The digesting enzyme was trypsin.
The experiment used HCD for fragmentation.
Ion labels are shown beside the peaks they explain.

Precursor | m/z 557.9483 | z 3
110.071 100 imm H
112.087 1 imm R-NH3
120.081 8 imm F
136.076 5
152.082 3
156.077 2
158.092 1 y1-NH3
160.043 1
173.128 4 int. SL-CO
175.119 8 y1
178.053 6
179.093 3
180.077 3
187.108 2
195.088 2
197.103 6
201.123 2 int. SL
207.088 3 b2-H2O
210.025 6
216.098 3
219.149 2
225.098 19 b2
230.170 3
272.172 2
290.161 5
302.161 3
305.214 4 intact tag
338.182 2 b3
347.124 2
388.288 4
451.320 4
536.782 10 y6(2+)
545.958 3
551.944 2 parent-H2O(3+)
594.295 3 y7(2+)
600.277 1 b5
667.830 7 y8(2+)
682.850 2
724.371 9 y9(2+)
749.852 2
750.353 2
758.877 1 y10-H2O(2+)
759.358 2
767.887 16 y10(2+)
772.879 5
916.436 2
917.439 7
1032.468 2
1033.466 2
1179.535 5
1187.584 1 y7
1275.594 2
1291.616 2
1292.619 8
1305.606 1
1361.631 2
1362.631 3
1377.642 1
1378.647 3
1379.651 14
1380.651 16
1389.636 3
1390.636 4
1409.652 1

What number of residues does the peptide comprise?
The peptide is 11 residues long.

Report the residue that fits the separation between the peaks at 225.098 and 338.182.
For a gap of 113.084, the match is leucine or isoleucine (L/I), with residue mass 113.084.

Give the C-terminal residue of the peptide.
Arginine (R).

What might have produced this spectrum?
HSLFDSC[Carbamidomethyl]K[TMTpro]MSR
Probability: 0.99